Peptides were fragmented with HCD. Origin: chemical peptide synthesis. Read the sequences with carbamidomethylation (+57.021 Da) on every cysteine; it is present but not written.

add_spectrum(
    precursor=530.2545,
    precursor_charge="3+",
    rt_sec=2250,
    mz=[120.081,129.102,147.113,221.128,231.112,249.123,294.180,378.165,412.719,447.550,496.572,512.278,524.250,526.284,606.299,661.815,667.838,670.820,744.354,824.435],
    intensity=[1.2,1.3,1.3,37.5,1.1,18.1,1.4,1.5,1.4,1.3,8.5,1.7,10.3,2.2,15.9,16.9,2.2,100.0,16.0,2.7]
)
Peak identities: y1 +K at 147.113, y2 +F at 294.180, y6 at 824.435, y6 2+ at 412.719, y8 2+ +NI at 526.284, y9 2+ +C at 606.299, y10 2+ +E at 670.820, y10 3+ at 447.550, y11 2+ +F at 744.354, y11 3+ at 496.572, b2 +TF at 249.123, b3 +E at 378.165, y1-H2O at 129.102, y10-H2O 2+ at 661.815, b2-H2O at 231.112, a2 at 221.128, prec-H2O 3+ at 524.250, Imm-F at 120.081
Call: TFECNICEKIFK
Certainty: confident
Lower-ranked matches: none close
Modifications: only the fixed ones | Molecular formula: C70H109N17O21S2 | Calculated monoisotopic mass: 1587.7425 Da | Mass error: -0.5 ppm | Explained intensity: 98% | Bond coverage: 7 of 11